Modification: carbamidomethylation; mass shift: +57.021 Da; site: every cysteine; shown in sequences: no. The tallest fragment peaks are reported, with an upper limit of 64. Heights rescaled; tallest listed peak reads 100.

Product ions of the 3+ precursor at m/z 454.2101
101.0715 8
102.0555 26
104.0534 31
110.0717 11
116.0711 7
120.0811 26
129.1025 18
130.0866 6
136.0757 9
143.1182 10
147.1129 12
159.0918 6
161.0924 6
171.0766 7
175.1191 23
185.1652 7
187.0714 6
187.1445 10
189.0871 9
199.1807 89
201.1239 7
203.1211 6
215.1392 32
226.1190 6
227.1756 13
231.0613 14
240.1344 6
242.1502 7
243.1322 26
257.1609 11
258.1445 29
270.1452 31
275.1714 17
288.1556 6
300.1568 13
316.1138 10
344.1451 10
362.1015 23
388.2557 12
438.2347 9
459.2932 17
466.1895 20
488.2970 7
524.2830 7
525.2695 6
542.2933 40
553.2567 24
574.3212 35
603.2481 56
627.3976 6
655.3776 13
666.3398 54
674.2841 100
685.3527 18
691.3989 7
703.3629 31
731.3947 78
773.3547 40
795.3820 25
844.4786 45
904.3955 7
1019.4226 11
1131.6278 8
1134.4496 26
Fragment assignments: 175.1191 -> y_1, 466.1895 -> y_3, 603.2481 -> y_4, 674.2841 -> y_5, 773.3547 -> y_6, 904.3955 -> y_7, 1019.4226 -> y_8, 1134.4496 -> y_9, 227.1756 -> b_2, 199.1807 -> a_2, 344.1451 -> int. IDD, 362.1015 -> int. DDM, 104.0534 -> imm. M, 110.0717 -> imm. H
Leading candidate: LIDDMVAHCMR
Chance of being right: 99%
PTMs: only the fixed ones
Theoretical neutral mass: 1359.6097 Da
Error: -0.9 ppm
Explained intensity: 36%
Cleavages seen: 8 of 10
Source protein: Isocitrate dehydrogenase [NADP] (Tb11.03.0230, Q387G0)
Observed mass: 1359.608 Da
Residues the ladder does not order: C9-M10

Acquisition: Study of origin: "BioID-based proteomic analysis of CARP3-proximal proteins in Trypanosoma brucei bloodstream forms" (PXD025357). Sample source (organism): Trypanosoma brucei. Recorded for this sample: material: cells; time: bloodstream form. The protein sample was treated with trypsin for digestion. Source instrument: Q Exactive. Processing: isotope clusters collapsed and converted to charge 1; other peaks left as measured.